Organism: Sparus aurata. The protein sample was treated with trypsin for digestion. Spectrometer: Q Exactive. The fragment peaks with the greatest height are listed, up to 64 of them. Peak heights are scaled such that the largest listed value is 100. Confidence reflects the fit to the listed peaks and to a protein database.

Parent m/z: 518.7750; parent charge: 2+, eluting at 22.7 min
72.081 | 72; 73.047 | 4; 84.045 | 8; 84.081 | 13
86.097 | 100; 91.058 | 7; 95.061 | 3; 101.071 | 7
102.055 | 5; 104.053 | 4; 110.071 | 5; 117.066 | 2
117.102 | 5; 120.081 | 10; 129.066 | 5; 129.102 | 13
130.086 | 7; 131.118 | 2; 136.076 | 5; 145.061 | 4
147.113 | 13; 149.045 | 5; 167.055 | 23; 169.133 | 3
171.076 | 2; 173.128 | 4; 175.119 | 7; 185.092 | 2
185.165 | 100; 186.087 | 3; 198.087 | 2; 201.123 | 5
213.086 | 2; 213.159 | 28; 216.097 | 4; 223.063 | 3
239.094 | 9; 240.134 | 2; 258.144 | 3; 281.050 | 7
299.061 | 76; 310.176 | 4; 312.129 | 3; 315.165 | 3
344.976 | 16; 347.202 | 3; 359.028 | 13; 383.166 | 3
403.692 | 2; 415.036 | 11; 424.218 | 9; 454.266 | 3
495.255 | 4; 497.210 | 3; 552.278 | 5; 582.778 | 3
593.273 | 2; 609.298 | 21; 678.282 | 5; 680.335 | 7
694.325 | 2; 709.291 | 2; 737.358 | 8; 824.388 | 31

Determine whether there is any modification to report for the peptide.
The answer is no.

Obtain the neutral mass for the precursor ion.
Neutral mass: 1035.535 Da; formula: (m/z − 1.00728) × 2.

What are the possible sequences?
VLSGAGGANYK, probability 0.99

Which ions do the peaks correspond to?
72.081 = imm(V), 84.081 = imm(K-NH3), 86.097 = imm(L/I), 101.071 = internal GA-CO, 117.066 = internal SG-CO, 129.066 = internal GA, 129.102 = y(1)-H2O, 130.086 = y(1)-NH3, 136.076 = imm(Y), 145.061 = internal SG, 147.113 = y(1), 173.128 = internal LS-CO, 185.165 = a(2), 186.087 = internal AN, 198.087 = internal SGA-H2O, 201.123 = internal LS, 213.159 = b(2), 216.097 = internal SGA, 240.134 = internal LSG-H2O, 258.144 = internal LSG, 310.176 = y(2), 403.692 = y(9)-H2O 2+, 424.218 = y(3), 495.255 = y(4), 552.278 = y(5), 609.298 = y(6), 680.335 = y(7), 737.358 = y(8), 824.388 = y(9)

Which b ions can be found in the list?
b2.

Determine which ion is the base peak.
The peak at m/z 86.097 is the ion imm(L/I), which here means the immonium ion of leucine or isoleucine.